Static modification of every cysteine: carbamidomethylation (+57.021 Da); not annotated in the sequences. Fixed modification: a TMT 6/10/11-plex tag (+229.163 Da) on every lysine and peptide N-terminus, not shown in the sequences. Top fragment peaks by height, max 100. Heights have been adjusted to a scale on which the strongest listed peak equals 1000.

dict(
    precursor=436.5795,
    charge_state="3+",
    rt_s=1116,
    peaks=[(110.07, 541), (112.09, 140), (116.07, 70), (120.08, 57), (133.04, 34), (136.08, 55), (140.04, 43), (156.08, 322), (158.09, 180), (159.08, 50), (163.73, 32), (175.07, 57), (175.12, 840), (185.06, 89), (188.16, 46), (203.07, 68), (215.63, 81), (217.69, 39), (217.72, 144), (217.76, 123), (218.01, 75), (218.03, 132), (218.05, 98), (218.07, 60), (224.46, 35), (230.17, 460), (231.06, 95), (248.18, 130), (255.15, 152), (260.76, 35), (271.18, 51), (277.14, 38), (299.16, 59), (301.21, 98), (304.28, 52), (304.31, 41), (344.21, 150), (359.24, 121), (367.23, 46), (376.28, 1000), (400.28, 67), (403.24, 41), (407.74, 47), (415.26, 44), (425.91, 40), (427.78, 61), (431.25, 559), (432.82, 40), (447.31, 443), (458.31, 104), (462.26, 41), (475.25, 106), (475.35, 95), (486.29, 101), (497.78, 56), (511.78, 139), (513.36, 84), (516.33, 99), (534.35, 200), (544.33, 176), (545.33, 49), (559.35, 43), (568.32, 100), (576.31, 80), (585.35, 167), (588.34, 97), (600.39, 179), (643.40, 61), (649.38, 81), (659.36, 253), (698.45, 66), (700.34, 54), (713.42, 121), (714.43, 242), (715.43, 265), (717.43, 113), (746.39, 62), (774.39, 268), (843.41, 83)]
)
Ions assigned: 376.28 y(1) +K; 447.31 y(2) +A; 534.35 y(3) +S; 649.38 y(4) +D; 344.21 b(1) +N; 431.25 b(2) +S; 544.33 b(3) +L; 659.36 b(4) +D; 774.39 b(5) +D; 746.39 y(5)-18; 843.41 b(6)-18; 516.33 a(3); 230.17 intact tag
Best match: NSLDDSAK [0.99]
Elemental formula: C49[13C]8H96N12[15N]2O20; Calculated monoisotopic mass: 1306.7134 Da; Mass error: +2.5 ppm; Cleavages seen: 7 of 7

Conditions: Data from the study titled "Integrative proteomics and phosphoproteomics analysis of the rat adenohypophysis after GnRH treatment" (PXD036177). Derived from Rattus norvegicus. The sample: material: adenohypophysis; multiplexed conditions: negative control and GnRH (gonadorelin) treated. Cleavage enzyme: trypsin. Acquisition: HCD on Q Exactive HF.